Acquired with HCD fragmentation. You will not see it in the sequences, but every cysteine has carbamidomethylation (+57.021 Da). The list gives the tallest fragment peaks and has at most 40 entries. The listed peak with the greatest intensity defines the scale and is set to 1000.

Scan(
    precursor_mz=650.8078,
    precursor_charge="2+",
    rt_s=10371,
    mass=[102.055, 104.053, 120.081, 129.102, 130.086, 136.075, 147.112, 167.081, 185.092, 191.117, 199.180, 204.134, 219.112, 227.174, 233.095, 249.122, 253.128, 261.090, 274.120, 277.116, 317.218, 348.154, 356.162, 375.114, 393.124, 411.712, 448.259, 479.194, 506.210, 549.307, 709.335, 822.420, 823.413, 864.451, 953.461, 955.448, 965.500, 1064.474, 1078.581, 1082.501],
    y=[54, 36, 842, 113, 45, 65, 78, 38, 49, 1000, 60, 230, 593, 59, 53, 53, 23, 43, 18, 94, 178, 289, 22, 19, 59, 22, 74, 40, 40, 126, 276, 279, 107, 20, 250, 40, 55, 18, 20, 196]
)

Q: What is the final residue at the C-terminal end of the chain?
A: Lysine, written K.

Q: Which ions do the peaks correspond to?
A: y1 +K (147.112) | y2 +G (204.134) | y3 +L (317.218) | y4 +M (448.259) | y5 +T (549.307) | y6 +C (709.335) | y7 +L (822.420) | y7^2+ (411.712) | y8 +M (953.461) | y9 +E (1082.501) | b2 +AF (219.112) | b3 +E (348.154) | b4 +M (479.194) | y1-H2O (129.102) | y1-NH3 (130.086) | a2 (191.117) | TM internal (233.095) | FE-CO internal (249.122) | EM internal (261.090) | LC internal (274.120) | FE internal (277.116) | CTM-H2O internal (375.114) | CTM internal (393.124) | MLCT internal (506.210) | immonium E (102.055) | immonium M (104.053) | immonium F (120.081)

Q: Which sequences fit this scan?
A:
- AFEMLCTMLGK - 0.99

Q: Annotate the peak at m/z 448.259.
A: The m/z 448.259 peak is y4, meaning the last 4 residues (MLGK), charge 1+.

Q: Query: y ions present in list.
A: y1, y2, y3, y4, y5, y6, y7, y8 and y9.